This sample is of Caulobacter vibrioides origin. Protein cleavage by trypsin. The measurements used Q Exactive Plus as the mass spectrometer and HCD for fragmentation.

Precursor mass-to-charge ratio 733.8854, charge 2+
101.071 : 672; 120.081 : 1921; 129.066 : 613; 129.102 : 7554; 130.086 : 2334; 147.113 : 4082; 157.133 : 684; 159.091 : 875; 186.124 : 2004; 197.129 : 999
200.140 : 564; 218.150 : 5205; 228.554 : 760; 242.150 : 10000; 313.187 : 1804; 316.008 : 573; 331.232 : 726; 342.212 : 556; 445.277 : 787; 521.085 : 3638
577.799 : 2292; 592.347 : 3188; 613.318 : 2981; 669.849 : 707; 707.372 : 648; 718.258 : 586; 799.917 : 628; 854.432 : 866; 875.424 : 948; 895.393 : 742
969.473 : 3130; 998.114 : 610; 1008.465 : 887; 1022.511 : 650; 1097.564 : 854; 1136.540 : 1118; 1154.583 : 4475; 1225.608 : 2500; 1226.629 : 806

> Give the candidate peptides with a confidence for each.
GALAGKDFDFNLAK
P(correct): 99%
Runners-up: none

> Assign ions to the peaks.
a2 101.071 | F immonium 120.081 | b2 129.066 | y1-H2O 129.102 | y1-NH3 130.086 | y1 147.113 | internal-GK 186.124 | y2-H2O 200.140 | y2 218.150 | b3 242.150 | b4 313.187 | y3 331.232 | y4 445.277 | y10²⁺ 577.799 | y5 592.347 | y11²⁺ 613.318 | y12²⁺ 669.849 | y6 707.372 | y7 854.432 | b9 875.424 | y8 969.473 | b10 1022.511 | y9 1097.564 | b11 1136.540 | y10 1154.583 | y11 1225.608

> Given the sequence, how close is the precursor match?
Calculation gives m/z 733.8855, hence an error of -0.2 ppm.